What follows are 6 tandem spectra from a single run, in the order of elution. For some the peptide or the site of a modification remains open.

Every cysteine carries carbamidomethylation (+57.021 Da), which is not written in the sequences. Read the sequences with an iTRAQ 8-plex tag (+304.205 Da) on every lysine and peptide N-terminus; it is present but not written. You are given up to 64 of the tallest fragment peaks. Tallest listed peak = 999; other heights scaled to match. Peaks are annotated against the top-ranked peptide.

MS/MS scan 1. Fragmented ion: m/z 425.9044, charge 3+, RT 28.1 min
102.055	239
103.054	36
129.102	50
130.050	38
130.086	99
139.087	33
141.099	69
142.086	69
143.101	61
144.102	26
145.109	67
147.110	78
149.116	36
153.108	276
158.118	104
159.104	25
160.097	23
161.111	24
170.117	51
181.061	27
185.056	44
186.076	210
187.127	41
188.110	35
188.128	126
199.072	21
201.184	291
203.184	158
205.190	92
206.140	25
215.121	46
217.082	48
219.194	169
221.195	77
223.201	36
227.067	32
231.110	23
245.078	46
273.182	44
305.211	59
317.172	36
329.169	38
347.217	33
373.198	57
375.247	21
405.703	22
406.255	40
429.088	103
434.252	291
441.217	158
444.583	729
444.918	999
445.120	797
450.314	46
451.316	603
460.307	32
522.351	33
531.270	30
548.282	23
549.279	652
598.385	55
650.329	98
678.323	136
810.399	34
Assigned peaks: none
Ranked matches: unassigned

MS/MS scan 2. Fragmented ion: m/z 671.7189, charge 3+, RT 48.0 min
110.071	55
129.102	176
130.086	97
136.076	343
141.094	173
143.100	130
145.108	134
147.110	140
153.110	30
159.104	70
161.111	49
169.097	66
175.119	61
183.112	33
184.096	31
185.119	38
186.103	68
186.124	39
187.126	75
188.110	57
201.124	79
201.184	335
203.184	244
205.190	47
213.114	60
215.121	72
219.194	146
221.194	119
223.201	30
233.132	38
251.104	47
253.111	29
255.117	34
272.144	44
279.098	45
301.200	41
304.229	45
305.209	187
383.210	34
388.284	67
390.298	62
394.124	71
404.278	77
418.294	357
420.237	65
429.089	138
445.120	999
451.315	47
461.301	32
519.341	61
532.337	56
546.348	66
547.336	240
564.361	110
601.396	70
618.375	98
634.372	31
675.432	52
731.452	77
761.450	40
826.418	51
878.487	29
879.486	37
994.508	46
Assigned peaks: none
Ranked matches: no reliable match

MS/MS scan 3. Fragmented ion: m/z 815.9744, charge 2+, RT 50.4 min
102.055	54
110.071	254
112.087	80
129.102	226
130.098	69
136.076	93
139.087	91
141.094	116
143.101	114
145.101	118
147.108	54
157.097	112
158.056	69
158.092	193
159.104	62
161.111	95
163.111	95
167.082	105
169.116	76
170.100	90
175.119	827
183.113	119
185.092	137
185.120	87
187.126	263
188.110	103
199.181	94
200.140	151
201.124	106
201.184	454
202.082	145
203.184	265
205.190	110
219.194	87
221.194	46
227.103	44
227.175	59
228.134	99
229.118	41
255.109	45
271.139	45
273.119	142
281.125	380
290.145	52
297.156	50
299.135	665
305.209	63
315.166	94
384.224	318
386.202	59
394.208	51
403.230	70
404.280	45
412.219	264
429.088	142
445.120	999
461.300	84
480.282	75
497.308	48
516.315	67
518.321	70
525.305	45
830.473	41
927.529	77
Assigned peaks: none
Ranked matches: no peptide assigned

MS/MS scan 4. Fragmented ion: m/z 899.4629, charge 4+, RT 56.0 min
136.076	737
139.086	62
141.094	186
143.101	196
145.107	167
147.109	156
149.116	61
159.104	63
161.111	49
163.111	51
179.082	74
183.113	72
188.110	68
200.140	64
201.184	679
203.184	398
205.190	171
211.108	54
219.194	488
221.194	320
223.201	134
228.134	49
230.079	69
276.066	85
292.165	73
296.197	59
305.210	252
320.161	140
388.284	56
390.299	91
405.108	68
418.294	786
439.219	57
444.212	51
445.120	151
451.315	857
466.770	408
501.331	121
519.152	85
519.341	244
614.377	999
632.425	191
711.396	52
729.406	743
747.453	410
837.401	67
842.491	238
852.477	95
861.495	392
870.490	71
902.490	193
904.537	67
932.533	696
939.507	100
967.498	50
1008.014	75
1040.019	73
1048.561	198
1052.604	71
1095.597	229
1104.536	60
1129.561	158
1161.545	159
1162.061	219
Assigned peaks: none
Ranked matches: not identified

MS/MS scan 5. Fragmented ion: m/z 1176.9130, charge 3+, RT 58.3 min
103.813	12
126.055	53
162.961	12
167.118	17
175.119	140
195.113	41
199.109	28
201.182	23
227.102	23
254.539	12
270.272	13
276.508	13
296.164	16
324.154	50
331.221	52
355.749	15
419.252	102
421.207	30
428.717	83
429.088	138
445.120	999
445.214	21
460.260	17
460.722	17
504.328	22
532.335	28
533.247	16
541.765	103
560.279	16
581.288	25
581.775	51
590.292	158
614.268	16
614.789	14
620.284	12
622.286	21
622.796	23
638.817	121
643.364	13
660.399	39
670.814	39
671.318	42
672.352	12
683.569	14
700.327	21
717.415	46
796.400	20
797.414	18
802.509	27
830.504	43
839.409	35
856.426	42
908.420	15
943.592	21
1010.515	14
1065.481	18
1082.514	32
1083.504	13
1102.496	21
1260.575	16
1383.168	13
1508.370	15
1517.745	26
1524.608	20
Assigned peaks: none
Ranked matches: not identified

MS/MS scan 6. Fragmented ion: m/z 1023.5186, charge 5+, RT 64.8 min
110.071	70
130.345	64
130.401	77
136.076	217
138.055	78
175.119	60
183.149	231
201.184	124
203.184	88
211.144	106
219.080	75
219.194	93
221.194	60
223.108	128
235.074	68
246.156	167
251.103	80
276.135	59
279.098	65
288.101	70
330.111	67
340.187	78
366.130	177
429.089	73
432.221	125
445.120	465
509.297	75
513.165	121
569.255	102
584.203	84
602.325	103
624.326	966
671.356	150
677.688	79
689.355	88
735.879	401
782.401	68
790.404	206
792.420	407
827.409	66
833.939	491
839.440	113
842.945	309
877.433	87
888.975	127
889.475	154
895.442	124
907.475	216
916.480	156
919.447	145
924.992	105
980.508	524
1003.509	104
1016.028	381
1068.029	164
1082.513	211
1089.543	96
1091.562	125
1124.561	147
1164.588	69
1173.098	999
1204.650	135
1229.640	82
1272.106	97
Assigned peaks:
y1+ 175.119
y2+ 246.156
y4+ 432.221
y6+ 602.325
y7+ 689.355
y8+ 790.404
y9+ 919.447
y10+ 1082.513
y12++ 839.440
y13++ 888.975
y15++ 1003.509
y16++ 1068.029
y18++ 1173.098
y18+++ 782.401
y19++ 1229.640
b2+ 509.297
b3+ 624.326
b6+ 895.442
b8+ 1091.562
b9+ 1204.650
b10++ 671.356
b11++ 735.879
b12++ 792.420
b13++ 842.945
b14++ 916.480
b15++ 980.508
b16++ 1016.028
b17++ 1089.543
b20++ 1272.106
y18-NH3++ 1164.588
b6-H2O+ 877.433
b13-H2O++ 833.939
b14-H2O++ 907.475
int(LP-CO) 183.149
int(LP) 211.144
int(AM(ox)) 219.080
int(SY-CO) 223.108
int(M(ox)S) 235.074
int(SY) 251.103
int(FQ) 276.135
int(YD) 279.098
int(PIE) 340.187
int(SYD) 366.130
int(M(ox)SYD) 513.165
int(PIEND) 569.255
immonium H 110.071
immonium Y 136.076
y13++ 13C 889.475
Ranked matches:
* GFDPSSPVLHELTFQAM(ox)SYDLLPIENDVYKYETSGIGEAR [99%]

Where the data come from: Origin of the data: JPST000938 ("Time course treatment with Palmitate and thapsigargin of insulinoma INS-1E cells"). Derived from Rattus rattus. Experimental condition: material: INS-1E insulinoma cells; strain: INS-1E. Digested with trypsin. Instrument and fragmentation method: LTQ Orbitrap Velos, HCD.